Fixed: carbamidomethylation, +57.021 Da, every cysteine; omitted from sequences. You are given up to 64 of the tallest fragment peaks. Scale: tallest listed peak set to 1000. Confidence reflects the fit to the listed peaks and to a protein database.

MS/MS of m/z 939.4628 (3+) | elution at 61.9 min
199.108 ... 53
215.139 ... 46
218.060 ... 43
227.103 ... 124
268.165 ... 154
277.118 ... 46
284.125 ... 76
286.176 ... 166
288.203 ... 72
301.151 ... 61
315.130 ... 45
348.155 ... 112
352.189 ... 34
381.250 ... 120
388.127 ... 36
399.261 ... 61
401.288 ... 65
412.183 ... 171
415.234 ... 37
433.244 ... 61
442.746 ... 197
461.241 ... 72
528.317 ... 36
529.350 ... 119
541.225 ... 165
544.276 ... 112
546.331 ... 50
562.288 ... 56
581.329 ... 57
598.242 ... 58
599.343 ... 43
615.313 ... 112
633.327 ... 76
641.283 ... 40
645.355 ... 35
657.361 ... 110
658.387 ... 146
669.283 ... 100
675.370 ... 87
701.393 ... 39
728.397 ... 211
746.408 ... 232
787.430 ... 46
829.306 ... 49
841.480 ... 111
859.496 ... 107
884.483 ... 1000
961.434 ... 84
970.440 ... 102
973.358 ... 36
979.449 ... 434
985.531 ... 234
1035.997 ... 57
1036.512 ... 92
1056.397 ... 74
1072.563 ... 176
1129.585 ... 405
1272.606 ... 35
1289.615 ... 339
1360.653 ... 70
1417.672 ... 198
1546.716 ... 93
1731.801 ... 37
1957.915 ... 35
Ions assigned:
288.203: y(2)
401.288: y(3)
529.350: y(4)
658.387: y(5)
787.430: y(6)
884.483: y(7)
442.746: y(7)++
985.531: y(8)
1072.563: y(9)
1129.585: y(10)
1289.615: y(11)
1360.653: y(12)
1417.672: y(13)
1546.716: y(14)
1731.801: y(16)
979.449: y(18)++
1035.997: y(19)++
286.176: b(3)
399.261: b(4)
546.331: b(5)
675.370: b(6)
746.408: b(7)
859.496: b(8)
970.440: y(18)-H2O++
268.165: b(3)-H2O
381.250: b(4)-H2O
528.317: b(5)-H2O
657.361: b(6)-H2O
728.397: b(7)-H2O
841.480: b(8)-H2O
199.108: internal-TP
215.139: internal-LT
218.060: internal-CG
227.103: internal-PE
277.118: internal-FE
284.125: internal-PEG
315.130: internal-EGQ
348.155: internal-FEA
412.183: internal-PEGQ
461.241: internal-LFEA
541.225: internal-PEGQE
Assignment: ALTLFEALPEGQEGACGSTPEEQLLR (prob. 0.99)
Explained intensity: 82%; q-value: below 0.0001; Protein match: TonB-dependent receptor (MXAN_1450, Q1DCB6); Position in protein: 549-574; Taxon: Myxococcus xanthus; Neutral mass: 2815.367 Da; Order not fixed by the main ion series: A1-T3, P9-E10, G11-Q12, L25-R26

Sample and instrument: The sample analysed here came from Myxococcus xanthus DK 1622. The peptides result from digestion with trypsin. MS used: Q Exactive.